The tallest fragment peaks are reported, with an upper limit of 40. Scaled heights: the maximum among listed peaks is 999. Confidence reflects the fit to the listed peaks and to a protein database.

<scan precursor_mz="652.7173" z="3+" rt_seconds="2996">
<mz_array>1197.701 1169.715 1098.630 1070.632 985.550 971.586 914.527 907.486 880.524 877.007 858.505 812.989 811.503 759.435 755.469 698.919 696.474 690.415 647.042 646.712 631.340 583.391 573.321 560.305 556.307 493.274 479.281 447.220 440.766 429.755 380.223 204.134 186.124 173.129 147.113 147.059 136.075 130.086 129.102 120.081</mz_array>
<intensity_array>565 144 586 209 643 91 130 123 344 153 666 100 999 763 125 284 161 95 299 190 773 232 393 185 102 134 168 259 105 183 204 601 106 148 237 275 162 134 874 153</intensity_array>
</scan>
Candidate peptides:
#1 SIRLILDC(+71.04)IVKAINEGK (confidence 0.90)
Formula: C86H154N24O25S; Monoisotopic mass: 1955.1238 Da; Backbone bonds with an ion: 11 of 16; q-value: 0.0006; Neutral mass: 1955.130 Da
Assignments:
y1	147.113
y2	204.134
y4	447.220
y5	560.305
y6	631.340
y7	759.435
y7(2+)	380.223
y8	858.505
y8(2+)	429.755
y9	971.586
y10(2+)	573.321
b5	583.391
b6	696.474
b7	811.503
b8	985.550
b8(2+)	493.274
b9	1098.630
b10	1197.701
b12(2+)	698.919
b13(2+)	755.469
b15(2+)	877.007
y1-18	129.102
y1-17	130.086
y2-18	186.124
b12-17(2+)	690.415
a2	173.129
a9	1070.632
p-18(3+)	646.712
p-17(3+)	647.042

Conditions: Species: Akkermansia muciniphila ATCC BAA-835. Conditions of this sample: strain: MucT (ATCC BAA-835); material: cells; medium: basal medium; treatment: vehicle control; time: 21 h. For digestion, trypsin was used. Mass spectrometer Orbitrap Exploris 480, fragmentation HCD.